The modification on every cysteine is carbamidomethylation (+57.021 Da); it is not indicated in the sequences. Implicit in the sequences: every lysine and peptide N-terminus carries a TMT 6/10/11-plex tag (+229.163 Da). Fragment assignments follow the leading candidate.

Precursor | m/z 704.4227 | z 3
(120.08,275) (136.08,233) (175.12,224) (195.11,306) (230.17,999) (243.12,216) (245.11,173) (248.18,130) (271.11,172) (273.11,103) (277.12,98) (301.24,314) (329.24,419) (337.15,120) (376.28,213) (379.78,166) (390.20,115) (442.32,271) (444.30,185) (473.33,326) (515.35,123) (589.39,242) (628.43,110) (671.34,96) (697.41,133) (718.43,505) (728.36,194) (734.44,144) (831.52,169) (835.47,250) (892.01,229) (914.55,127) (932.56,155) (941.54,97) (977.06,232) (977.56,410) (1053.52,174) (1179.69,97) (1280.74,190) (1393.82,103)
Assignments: 175.12: y1 | 379.78: y4++ | 444.30: y5++ | 1179.69: y7 | 1280.74: y8 | 1393.82: y9 | 697.41: y9++ | 835.47: y11++ | 892.01: y12++ | 329.24: b1 | 442.32: b2 | 589.39: b3 | 718.43: b4 | 831.52: b5 | 932.56: b6 | 515.35: y2-NH3 | 628.43: y3-NH3 | 914.55: b6-H2O | 301.24: a1 | 277.12: int. FE | 390.20: int. IFE | 120.08: imm F | 136.08: imm Y | 230.17: tag ion
Top candidate: VIFELTYEELLKR
Estimated probability: 99%
Close rivals: none
Modified residues: only the fixed ones
Error: +0.9 ppm
From protein: Inter-alpha-trypsin inhibitor heavy chain H3 (Itih3, Q63416)
Position in protein: 150-162
Taxon: Rattus norvegicus
Observed mass: 2110.246 Da
Residues the ladder does not order: Y7-E8, L10-K12

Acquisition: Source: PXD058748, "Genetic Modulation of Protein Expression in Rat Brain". Organism(s): Rattus norvegicus. Conditions of this sample: material: whole brain. For digestion, trypsin was used. Measured on Orbitrap Fusion (HCD).